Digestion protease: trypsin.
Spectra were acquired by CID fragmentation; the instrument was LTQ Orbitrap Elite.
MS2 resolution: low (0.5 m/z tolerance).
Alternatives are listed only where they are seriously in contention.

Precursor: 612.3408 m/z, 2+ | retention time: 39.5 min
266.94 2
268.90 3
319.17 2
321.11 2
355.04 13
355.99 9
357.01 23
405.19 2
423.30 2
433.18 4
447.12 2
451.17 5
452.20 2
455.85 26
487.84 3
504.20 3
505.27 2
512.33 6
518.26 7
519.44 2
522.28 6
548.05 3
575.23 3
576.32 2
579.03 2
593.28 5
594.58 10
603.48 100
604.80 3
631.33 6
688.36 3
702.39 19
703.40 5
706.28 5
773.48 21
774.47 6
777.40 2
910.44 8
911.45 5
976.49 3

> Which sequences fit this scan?
EAIHAAIAQATK - 99%

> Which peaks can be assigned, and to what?
mz,ion
603.48,precursor-H2O²⁺
455.85,y9²⁺
773.48,y8
702.39,y7
910.44,y9
518.26,y5
522.28,b5
774.47,y8+i
631.33,y6
512.33,y10²⁺
451.17,b4
703.40,y7+i
911.45,y9+i
706.28,b7
593.28,b6
433.18,b4-H2O
504.20,b5-H2O
688.36,b7-H2O
976.49,b10
575.23,b6-H2O
777.40,b8
519.44,y5+i
319.17,y3
452.20,b4+i

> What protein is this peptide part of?
Fumarate hydratase class I (HNR31_003302, A0A7V9Z9D6), residues 85 to 96.

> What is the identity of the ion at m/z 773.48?
Peak m/z 773.48 -> y8: the last 8 residues (AAIAQATK), charge 1+.